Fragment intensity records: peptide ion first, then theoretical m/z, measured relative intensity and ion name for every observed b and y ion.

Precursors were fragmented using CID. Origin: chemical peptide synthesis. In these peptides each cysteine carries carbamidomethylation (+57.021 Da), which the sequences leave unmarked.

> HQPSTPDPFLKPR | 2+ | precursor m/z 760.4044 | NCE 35
266.12  23.0 b2; 272.17  3.0 y2; 379.24  1.0 y6(2+); 400.27  2.0 y3; 513.35  2.0 y4; 551.26  3.0 b5; 627.85  11.0 y11(2+); 660.42  1.0 y5; 691.88  6.0 y12(2+); 757.47  4.0 y6;
969.55  9.0 y8; 1120.54  2.0 b10; 1157.63  1.0 y10; 1248.64  2.0 b11; 1254.68  100.0 y11

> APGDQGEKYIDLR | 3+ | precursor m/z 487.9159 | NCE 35
169.10  3.4 b2; 288.20  84.5 y2; 340.19  1.7 y5(2+); 341.15  10.3 b4; 403.23  5.2 y3; 404.24  1.7 y6(2+); 468.76  3.4 y7(2+); 469.20  3.4 b5; 473.72  3.4 b9(2+); 516.31  8.6 y4;
530.26  3.4 b10(2+); 561.30  17.2 y9(2+); 587.77  100.0 b11(2+); 618.81  3.4 y10(2+); 647.33  55.2 y11(2+); 655.27  3.4 b7; 679.38  5.2 y5; 695.85  25.9 y12(2+); 783.36  3.4 b8

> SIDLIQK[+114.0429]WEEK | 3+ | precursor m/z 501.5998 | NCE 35
201.12  13.0 b2; 276.16  2.0 y2; 316.15  3.0 b3; 405.20  2.0 y3; 417.21  6.0 y5(2+); 429.23  3.0 b4; 481.24  6.0 y6(2+); 537.78  15.0 y7(2+); 542.32  2.0 b5; 591.28  5.0 y4;
594.32  6.0 y8(2+); 614.32  2.0 b9(2+); 651.84  100.0 y9(2+); 670.38  1.0 b6; 708.38  3.0 y10(2+); 833.42  3.0 y5; 961.47  2.0 y6

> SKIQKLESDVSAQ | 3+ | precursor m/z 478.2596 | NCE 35
147.08  10.5 y1; 216.13  1.2 b2; 218.11  4.7 y2; 305.15  2.3 y3; 414.25  2.3 b7(2+); 457.28  5.8 b4; 515.28  1.2 b9(2+); 564.82  10.5 b10(2+); 585.37  2.3 b5; 608.33  36.0 b11(2+);
609.32  7.0 y11(2+); 643.85  100.0 b12(2+)

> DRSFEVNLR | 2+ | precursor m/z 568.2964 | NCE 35
175.12  2.0 y1; 272.14  2.0 b2; 288.20  1.0 y2; 402.25  2.0 y3; 481.24  1.0 b8(2+); 501.31  11.0 y4; 506.24  1.0 b4; 510.78  100.0 y8(2+); 630.36  4.0 y5; 635.28  7.0 b5;
734.35  2.0 b6; 777.43  3.0 y6; 848.39  4.0 b7; 864.46  8.0 y7; 961.47  4.0 b8

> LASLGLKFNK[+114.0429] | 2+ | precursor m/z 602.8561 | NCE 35
185.13  6.0 b2; 261.16  25.0 y1; 272.16  14.0 b3; 375.20  11.0 y2; 385.24  5.0 b4; 410.74  5.0 y6(2+); 442.27  7.0 b5; 467.28  10.0 y7(2+); 472.78  1.0 b9(2+); 510.80  73.0 y8(2+);
522.27  20.0 y3; 546.31  75.0 y9(2+); 555.35  11.0 b6; 650.36  40.0 y4; 683.45  8.0 b7; 763.45  27.0 y5; 820.47  100.0 y6; 830.51  12.0 b8; 933.55  14.0 y7; 944.56  28.0 b9;
1020.58  18.0 y8; 1091.62  1.0 y9

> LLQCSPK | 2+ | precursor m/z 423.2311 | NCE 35
147.11  1.0 y1; 227.18  30.0 b2; 244.17  4.0 y2; 310.15  10.0 y5(2+); 331.20  3.0 y3; 355.23  6.0 b3; 366.69  5.0 y6(2+); 491.23  18.0 y4; 515.26  2.0 b4; 602.30  9.0 b5;
619.29  100.0 y5; 732.37  8.0 y6

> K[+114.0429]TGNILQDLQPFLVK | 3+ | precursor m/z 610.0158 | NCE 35
201.11  2.0 b3(2+); 246.18  11.0 y2; 302.20  4.0 y5(2+); 314.67  1.0 b5(2+); 344.19  2.0 b2; 359.27  8.0 y3; 366.23  4.0 y6(2+); 371.22  27.0 b6(2+); 422.77  10.0 y7(2+); 435.25  25.0 b7(2+);
480.28  6.0 y8(2+); 492.76  40.0 b8(2+); 506.33  3.0 y4; 515.26  4.0 b4; 544.31  36.0 y9(2+); 549.30  93.0 b9(2+); 600.85  5.0 y10(2+); 603.39  100.0 y5; 628.34  53.0 b5; 657.40  2.0 y11(2+);
661.86  2.0 b11(2+); 714.42  15.0 y12(2+); 731.45  83.0 y6; 735.39  6.0 b12(2+); 741.43  46.0 b6; 742.93  16.0 y13(2+); 791.93  21.0 b13(2+); 793.45  2.0 y14(2+); 841.47  36.0 b14(2+); 844.53  16.0 y7;
869.48  11.0 b7; 959.56  38.0 y8; 984.51  12.0 b8; 1087.61  23.0 y9; 1097.59  5.0 b9; 1225.65  3.0 b10

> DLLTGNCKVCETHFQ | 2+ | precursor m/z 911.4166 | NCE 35
294.14  2.0 y2; 342.20  2.0 b3; 431.20  5.0 y3; 443.25  3.0 b4; 500.27  2.0 b5; 501.26  2.0 b9(2+); 532.25  8.0 y4; 581.27  1.0 b10(2+); 614.31  3.0 b6; 661.29  6.0 y5;
690.30  5.0 y11(2+); 696.32  1.0 b12(2+); 740.82  15.0 y12(2+); 764.85  22.0 b13(2+); 774.35  6.0 b7; 797.36  35.0 y13(2+); 821.32  16.0 y6; 838.38  100.0 b14(2+); 853.90  51.0 y14(2+); 902.44  45.0 b8;
920.39  4.0 y7; 1001.51  11.0 b9; 1048.49  6.0 y8; 1161.54  4.0 b10; 1208.52  4.0 y9; 1290.58  10.0 b11; 1322.56  2.0 y10; 1379.58  7.0 y11; 1391.63  6.0 b12; 1480.63  5.0 y12;
1528.69  4.0 b13

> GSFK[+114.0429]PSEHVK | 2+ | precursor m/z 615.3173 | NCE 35
246.18  2.0 y2; 300.16  2.0 y5(2+); 383.24  5.0 y3; 469.76  25.0 y7(2+); 492.73  2.0 b8(2+); 512.28  3.0 y4; 534.27  45.0 b4; 542.26  4.0 b9(2+); 543.29  31.0 y8(2+); 586.81  9.0 y9(2+);
599.31  7.0 y5; 696.37  100.0 y6; 718.35  2.0 b6; 847.39  3.0 b7; 938.51  5.0 y7; 984.45  3.0 b8; 1083.52  7.0 b9

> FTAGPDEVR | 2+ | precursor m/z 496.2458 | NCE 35
175.12  2.0 y1; 249.12  32.0 b2; 274.19  7.0 y2; 308.16  8.0 y5(2+); 320.16  1.0 b3; 336.67  1.0 y6(2+); 372.19  20.0 y7(2+); 377.18  11.0 b4; 403.23  4.0 y3; 422.71  8.0 y8(2+);
474.23  3.0 b5; 589.26  3.0 b6; 615.31  23.0 y5; 672.33  39.0 y6; 718.30  3.0 b7; 743.37  100.0 y7; 817.37  1.0 b8; 844.42  3.0 y8